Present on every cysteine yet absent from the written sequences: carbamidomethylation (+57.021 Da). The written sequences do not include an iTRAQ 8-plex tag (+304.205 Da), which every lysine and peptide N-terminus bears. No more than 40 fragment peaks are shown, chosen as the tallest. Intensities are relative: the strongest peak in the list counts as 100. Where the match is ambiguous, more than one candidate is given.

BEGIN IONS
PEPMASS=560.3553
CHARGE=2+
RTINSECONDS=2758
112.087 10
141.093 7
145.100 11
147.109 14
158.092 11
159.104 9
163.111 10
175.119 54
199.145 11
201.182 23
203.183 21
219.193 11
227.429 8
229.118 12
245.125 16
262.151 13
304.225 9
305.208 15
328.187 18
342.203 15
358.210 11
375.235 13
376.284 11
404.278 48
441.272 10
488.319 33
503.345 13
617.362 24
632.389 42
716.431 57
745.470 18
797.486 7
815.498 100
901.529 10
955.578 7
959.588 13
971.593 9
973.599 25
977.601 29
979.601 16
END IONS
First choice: VVELISR (high, 99%)
Modified residues: only the fixed ones; Elemental formula: C43[13C]7H90N13[15N]O14; Calculated mass: 1118.6966 Da; Matched intensity: 51%; Backbone bonds with an ion: 6 of 6; Precursor neutral mass: 1118.696 Da
Ions assigned:
y_1	175.119
y_2	262.151
y_3	375.235
y_4	488.319
y_5	617.362
y_6	716.431
b_1	404.278
b_2	503.345
b_3	632.389
b_4	745.470
y_1-17	158.092
y_2-17	245.125
y_3-17	358.210
a_1	376.284
internal VE	229.118
internal VEL	342.203
imm(R-17)	112.087

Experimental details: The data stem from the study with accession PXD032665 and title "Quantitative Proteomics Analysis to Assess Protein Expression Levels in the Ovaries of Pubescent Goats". The sample was sourced from Capra hircus. Experimental condition: strain: Anhui white goat; material: ovary; itraq mix: prepubertal and pubertal ovaries. The protein sample was treated with trypsin for digestion. Mass spectrometer used: Q Exactive HF.